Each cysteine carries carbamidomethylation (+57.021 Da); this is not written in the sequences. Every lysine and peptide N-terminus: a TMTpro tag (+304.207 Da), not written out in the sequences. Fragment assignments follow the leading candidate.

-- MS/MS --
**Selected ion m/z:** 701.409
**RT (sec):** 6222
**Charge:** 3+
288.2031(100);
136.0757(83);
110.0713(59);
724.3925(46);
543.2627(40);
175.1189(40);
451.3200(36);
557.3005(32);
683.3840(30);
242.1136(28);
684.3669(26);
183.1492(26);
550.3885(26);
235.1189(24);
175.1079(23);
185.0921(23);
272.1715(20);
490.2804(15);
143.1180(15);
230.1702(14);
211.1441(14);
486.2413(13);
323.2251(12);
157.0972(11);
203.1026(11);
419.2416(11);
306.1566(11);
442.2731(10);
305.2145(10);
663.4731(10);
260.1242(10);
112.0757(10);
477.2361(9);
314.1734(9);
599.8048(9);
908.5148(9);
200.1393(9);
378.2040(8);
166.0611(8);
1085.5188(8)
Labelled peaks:
  451.3200 y1
  550.3885 y2
  663.4731 y3
  442.2731 b1
  557.3005 b2
  378.2040 b4++
  486.2413 b6++
  1085.5188 b7
  543.2627 b7++
  599.8048 b8++
  477.2361 b6-H2O++
  110.0713 H immonium
  305.2145 intact tag
Leading candidate: HDPTSENILQLVK
Estimated confidence: firm, 99%
Modified residues: only the fixed ones
Intensity explained: 30%
Bonds covered: 9 of 12
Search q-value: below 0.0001

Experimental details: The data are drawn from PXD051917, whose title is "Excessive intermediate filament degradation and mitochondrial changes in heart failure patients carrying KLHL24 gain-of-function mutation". The biological source of the sample is Homo sapiens. The digest was prepared with trypsin. Mass spectrometer Orbitrap Exploris 480, fragmentation HCD.